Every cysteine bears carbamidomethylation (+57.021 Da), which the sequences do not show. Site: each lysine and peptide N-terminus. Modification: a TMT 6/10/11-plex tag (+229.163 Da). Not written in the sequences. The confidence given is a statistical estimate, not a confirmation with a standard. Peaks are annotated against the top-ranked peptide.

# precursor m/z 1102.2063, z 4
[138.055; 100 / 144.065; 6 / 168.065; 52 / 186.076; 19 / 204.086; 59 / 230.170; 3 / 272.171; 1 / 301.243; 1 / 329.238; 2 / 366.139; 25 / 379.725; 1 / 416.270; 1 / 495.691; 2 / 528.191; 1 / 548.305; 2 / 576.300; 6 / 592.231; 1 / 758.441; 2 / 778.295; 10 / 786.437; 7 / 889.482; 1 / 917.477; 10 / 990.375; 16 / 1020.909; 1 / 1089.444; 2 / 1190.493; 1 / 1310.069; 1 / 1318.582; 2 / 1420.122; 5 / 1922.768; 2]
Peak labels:
272.171,y2+ +PR
592.231,y4+ +CC
778.295,y6+ +GE
990.375,y8+ +PD
495.691,y8++
1089.444,y9+ +V
1190.493,y10+ +T
329.238,b1+ +V
416.270,b2+ +S
576.300,b3+ +C
786.437,b5+ +PI
917.477,b6+ +M
301.243,a1+
548.305,a3+
758.441,a5+
889.482,a6+
138.055,ox HexNAc fragment
144.065,ox HexNAc fragment
168.065,ox HexNAc-2H2O
186.076,ox HexNAc-H2O
204.086,ox HexNAc
366.139,ox HexHexNAc
528.191,ox Hex2HexNAc
1318.582,Y0++
1420.122,Y1++
230.170,cleaved tag
Plausible peptides:
* VSCPIMPCSNATVPDGECCPR plus an N-glycan near 1769 Da; its composition is open, taking the precursor as the M+1 isotope peak (prob. 90%)

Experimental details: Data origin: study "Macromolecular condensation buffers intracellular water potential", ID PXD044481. The biological material was derived from Mus musculus. Conditions of this sample: material: primary lung fibroblasts; tmt channels: control, hypoosmotic, hyperosmotic, low temperature, high temperature (duplicates) mixed in one run. Enzyme: trypsin. Instrument: Q Exactive; fragmentation: HCD.